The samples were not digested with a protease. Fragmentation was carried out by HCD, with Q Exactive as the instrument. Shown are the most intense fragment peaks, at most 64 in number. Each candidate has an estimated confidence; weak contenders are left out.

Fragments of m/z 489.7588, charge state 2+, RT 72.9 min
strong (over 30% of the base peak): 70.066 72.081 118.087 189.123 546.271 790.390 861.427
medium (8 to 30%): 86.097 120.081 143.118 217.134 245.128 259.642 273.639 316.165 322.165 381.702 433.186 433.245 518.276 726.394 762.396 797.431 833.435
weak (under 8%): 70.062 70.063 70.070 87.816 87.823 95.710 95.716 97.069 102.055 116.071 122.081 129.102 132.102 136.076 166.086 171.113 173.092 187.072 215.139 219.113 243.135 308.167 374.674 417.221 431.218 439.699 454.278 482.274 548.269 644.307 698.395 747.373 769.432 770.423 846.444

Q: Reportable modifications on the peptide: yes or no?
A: Yes, namely oxidation on M3.

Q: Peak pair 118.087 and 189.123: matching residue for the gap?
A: Here the gap is 71.036, a match for alanine (A) with its residue mass of 71.037.

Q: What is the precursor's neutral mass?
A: It comes to 977.503 Da, via (m/z − 1.00728) × 2.

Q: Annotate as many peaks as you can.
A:
118.087,y1 +V
189.123,y2 +A
433.245,y4 +PF
433.186,b3 +REM[+15.9949]
546.271,b4 +I
273.639,b4^2
322.165,b5^2 +P
790.390,b6 +F
861.427,b7 +A
431.218,b7^2
171.113,y2-H2O
482.274,b4-CH4SO
726.394,b6-CH4SO
797.431,b7-CH4SO
518.276,a4
762.396,a6
833.435,a7
217.134,int(PF-CO)
219.113,int(FA)
245.128,int(PF)
316.165,int(PFA)
70.066,Imm-P
72.081,Imm-V
86.097,Imm-L/I
102.055,Imm-E
120.081,Imm-F

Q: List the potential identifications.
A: REM[+15.9949]IPFAV
Confidence: 99%